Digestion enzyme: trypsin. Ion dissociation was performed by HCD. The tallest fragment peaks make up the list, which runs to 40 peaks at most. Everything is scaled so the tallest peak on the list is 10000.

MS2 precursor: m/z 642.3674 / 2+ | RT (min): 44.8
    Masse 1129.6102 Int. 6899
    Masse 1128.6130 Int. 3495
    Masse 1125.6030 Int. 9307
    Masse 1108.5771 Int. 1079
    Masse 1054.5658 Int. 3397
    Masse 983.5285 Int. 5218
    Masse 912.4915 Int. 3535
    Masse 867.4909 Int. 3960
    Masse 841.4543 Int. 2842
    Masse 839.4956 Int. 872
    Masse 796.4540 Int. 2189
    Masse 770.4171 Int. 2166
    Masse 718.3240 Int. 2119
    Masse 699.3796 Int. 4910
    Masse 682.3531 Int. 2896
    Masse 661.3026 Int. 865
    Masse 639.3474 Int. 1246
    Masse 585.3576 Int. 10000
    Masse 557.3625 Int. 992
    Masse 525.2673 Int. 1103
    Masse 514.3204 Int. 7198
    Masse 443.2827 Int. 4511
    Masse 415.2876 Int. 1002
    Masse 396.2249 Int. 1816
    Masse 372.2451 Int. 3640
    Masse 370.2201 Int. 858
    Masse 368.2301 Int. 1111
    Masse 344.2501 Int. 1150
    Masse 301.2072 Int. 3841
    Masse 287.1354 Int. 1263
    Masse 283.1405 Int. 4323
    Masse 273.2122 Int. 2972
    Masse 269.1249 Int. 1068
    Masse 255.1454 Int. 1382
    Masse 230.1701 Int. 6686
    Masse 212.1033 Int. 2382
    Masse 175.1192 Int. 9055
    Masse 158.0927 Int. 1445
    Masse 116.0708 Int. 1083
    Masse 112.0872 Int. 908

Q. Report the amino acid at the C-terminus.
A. Arginine, R.

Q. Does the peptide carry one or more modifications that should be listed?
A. Modified: yes (a TMT 6/10/11-plex tag on the N-terminus).

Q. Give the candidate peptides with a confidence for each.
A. (tmt)-AAAAAPGGAIER, probability 99%

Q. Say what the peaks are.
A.
175.1192 y1
699.3796 y7
770.4171 y8
841.4543 y9
912.4915 y10
983.5285 y11
301.2072 b1
372.2451 b2
443.2827 b3
514.3204 b4
585.3576 b5
796.4540 b8
867.4909 b9
158.0927 y1-NH3
287.1354 y2-NH3
682.3531 y7-NH3
273.2122 a1
344.2501 a2
415.2876 a3
557.3625 a5
839.4956 a9
212.1033 internal-PGG
283.1405 internal-APGG
396.2249 internal-PGGAI
525.2673 internal-PGGAIE
112.0872 imm. R-NH3
230.1701 tag ion

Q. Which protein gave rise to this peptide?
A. ATP synthase subunit b, mitochondrial (ATPsynB, Q94516), residues 23 to 34.

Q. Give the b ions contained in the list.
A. b1, b2, b3, b4, b5, b8 and b9.

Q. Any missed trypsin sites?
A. None.